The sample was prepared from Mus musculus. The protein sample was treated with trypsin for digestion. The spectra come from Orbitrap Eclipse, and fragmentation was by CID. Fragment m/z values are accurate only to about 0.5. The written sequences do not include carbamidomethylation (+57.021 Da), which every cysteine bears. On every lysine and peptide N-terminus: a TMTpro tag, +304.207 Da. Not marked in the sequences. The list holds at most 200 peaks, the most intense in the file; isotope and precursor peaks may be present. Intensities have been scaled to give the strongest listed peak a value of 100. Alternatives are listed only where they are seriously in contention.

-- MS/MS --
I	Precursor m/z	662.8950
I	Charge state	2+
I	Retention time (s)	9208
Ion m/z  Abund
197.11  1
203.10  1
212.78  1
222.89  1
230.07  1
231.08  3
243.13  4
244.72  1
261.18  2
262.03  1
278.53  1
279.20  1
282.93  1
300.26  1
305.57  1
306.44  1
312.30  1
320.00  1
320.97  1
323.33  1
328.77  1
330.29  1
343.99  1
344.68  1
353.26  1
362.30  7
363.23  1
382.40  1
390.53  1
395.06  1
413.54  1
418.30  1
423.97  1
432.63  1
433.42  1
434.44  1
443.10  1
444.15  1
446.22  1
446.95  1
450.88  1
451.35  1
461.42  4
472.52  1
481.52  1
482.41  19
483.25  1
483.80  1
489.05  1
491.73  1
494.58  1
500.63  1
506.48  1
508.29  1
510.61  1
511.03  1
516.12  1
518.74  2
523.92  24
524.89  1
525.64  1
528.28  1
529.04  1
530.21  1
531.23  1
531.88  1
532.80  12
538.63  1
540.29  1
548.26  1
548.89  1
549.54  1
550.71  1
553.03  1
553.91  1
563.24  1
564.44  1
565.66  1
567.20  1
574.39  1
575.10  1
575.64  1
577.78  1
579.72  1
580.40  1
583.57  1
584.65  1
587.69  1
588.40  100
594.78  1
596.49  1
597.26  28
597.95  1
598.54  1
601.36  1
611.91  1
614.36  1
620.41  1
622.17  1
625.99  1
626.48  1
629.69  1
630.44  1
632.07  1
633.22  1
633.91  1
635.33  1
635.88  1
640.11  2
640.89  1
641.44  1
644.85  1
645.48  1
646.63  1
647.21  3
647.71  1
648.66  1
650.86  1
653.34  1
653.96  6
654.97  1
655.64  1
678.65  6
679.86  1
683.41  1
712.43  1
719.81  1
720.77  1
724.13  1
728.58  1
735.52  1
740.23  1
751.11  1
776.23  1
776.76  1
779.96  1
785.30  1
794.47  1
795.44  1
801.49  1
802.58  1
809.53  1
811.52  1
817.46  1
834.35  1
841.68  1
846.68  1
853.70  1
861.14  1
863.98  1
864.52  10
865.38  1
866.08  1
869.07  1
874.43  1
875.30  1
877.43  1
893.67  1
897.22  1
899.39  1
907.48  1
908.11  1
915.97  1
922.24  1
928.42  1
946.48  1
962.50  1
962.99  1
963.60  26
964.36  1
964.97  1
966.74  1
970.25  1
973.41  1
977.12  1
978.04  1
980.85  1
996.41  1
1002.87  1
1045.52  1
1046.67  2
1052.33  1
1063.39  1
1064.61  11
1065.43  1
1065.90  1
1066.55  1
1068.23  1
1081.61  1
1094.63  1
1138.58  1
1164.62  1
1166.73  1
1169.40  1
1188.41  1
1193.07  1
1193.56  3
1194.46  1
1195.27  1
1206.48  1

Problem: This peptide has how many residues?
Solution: It contains 8 residues.

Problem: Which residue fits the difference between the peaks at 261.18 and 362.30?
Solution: For a gap of 101.12, the match is threonine (T), with residue mass 101.05.

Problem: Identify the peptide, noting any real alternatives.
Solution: LLFWVTEI (confident)

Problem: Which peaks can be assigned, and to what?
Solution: 243.13 is y2-H2O; 261.18 is y2; 362.30 is y3; 363.23 is y3 isotope; 461.42 is y4; 647.21 is y5; 653.96 is prec-H2O++; 678.65 is b3; 864.52 is b4; 865.38 is b4 isotope; 963.60 is b5; 1064.61 is b6; 1065.43 is b6 isotope; 1193.56 is b7; 1194.46 is b7 isotope

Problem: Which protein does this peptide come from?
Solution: Nucleoporin Nup37 (Nup37, Q9CWU9), residues 319 to 326.

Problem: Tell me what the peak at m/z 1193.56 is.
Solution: The identity of the m/z 1193.56 peak is b7: the first 7 residues (LLFWVTE), charge 1+.

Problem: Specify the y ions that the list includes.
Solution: y2, y3, y4 and y5.